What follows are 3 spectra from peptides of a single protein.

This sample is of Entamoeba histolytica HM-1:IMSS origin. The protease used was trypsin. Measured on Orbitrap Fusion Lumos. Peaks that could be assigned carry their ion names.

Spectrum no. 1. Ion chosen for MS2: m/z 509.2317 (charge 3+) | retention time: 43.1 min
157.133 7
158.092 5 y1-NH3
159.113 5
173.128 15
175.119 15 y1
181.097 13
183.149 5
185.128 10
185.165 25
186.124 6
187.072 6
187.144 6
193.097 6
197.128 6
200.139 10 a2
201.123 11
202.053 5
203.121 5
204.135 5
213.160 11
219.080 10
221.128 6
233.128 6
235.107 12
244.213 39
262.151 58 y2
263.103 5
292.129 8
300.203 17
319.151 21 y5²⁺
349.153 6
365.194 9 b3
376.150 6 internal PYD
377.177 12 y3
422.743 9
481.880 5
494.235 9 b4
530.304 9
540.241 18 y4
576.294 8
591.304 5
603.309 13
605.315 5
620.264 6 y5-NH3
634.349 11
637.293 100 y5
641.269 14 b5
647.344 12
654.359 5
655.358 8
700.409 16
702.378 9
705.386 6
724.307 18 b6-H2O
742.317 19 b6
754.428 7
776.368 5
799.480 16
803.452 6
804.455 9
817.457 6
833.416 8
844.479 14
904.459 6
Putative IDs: {"NLHEM(+15.99)TFPYDSR": 0.99}

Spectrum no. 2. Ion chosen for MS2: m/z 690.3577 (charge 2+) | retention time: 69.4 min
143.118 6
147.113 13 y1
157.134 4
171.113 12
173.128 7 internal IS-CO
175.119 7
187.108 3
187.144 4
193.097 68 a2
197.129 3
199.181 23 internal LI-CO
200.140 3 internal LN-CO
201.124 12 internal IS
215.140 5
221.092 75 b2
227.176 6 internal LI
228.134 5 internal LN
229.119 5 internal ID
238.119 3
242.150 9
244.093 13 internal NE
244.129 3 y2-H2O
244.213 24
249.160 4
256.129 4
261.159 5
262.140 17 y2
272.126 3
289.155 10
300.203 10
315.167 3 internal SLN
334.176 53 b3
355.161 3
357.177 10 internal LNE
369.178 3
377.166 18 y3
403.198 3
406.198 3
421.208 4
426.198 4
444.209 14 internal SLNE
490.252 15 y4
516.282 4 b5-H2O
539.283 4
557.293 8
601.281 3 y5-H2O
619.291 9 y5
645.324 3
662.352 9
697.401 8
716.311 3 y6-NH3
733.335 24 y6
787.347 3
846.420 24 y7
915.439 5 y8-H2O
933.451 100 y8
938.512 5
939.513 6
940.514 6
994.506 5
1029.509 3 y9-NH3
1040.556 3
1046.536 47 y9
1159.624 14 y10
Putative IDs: {"GYLISLNEIDDK": 0.99}

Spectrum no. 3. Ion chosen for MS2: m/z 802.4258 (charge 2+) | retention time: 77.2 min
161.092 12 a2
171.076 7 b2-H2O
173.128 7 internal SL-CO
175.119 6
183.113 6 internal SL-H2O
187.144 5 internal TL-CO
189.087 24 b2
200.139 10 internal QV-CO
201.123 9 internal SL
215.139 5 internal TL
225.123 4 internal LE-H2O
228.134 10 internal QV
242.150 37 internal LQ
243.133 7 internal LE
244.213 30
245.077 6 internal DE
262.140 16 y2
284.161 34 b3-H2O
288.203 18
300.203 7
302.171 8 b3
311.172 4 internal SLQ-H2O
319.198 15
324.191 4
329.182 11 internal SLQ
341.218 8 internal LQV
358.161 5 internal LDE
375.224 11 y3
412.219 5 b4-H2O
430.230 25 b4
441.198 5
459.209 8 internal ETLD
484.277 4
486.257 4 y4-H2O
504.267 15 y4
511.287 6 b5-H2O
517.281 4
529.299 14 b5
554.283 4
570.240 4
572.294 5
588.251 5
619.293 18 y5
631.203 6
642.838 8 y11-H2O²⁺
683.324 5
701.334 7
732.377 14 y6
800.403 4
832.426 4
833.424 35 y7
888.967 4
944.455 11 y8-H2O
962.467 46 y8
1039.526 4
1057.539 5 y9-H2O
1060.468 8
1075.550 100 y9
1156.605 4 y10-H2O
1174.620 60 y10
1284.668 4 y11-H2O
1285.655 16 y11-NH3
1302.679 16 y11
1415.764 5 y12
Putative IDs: {"TSLQVLETLDEIDK": 0.99}

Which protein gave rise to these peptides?
Ral GTPase-activating protein subunit alpha/beta N-terminal domain-containing protein (EHI_166480, C4M7F4).

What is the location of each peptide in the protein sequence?
GYLISLNEIDDK (761-772), TSLQVLETLDEIDK (877-890), NLHEMTFPYDSR (1037-1048).

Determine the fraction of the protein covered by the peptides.
38 of 1150 residues, which is 3%.